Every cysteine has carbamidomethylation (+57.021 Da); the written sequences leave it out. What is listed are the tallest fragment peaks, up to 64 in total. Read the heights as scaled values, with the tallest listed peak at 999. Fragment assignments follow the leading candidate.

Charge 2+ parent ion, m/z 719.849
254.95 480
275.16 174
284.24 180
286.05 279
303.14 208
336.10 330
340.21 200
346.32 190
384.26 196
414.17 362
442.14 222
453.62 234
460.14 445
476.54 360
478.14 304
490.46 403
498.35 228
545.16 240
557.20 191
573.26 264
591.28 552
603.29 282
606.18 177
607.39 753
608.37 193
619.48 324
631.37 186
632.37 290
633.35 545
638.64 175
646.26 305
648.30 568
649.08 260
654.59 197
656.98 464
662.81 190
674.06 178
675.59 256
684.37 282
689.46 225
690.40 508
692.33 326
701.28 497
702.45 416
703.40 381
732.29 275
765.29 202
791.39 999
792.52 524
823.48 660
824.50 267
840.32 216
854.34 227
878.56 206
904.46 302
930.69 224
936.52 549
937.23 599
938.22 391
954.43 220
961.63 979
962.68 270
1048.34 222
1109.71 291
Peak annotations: 490.46: y4; 619.48: y5 +E; 690.40: y6 +A; 791.39: y7 +T; 904.46: y8 +L; 961.63: y9 +G; 684.37: y13 2+; 478.14: b5; 648.30: b7 +GL; 460.14: b5-H2O; 303.14: a4; 792.52: y7 isotope; 962.68: y9 isotope
Peptide matches:
  AAGMM(+15.99)GLTAEMLAR 50%
  AAGM(+15.99)MGLTAEMLAR 45%
Taxon: Escherichia coli

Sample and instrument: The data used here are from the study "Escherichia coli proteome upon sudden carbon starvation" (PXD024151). Source species: Escherichia coli. The study compares the proteome of Escherichia coli in exponential growth in LB with cells that were suddenly shifted to carbon-free M9 salts for 4 hours. Each condition has two biological replicates, analysed label-free. Conditions of this sample: material: cells. Protein digestion was performed with trypsin. Spectra from LTQ Orbitrap Elite, fragmentation method CID. The fragment scans are low resolution (about ±0.5 m/z).